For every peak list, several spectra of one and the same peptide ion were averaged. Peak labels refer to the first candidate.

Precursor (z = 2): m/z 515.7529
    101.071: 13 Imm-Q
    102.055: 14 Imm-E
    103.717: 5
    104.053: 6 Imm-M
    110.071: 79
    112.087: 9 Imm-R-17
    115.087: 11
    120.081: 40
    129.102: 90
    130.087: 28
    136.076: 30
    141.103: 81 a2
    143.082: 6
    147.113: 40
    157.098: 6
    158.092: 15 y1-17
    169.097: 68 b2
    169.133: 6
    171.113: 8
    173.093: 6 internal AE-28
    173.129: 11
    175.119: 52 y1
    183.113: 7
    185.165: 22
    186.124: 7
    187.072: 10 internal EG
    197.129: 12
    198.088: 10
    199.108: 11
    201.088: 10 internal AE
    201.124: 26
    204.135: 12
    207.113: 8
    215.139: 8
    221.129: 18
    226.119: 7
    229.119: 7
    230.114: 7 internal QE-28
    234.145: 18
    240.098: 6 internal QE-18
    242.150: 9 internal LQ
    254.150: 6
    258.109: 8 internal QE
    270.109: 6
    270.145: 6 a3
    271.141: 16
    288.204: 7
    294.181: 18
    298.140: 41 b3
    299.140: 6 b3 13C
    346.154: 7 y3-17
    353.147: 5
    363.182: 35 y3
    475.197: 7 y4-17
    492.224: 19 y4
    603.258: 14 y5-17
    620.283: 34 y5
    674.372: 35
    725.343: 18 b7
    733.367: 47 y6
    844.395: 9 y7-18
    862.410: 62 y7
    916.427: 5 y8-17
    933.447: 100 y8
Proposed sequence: PAELQEGMR [high]
Molecular formula: C42H71N13O15S
From protein: Flagellar brake protein YcgR (ycgR, P76010)
Location: 160-168
Protein's organism: Escherichia coli
Order taken from the database: none

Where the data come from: The sample analysed here came from Escherichia coli. These are HCD spectra.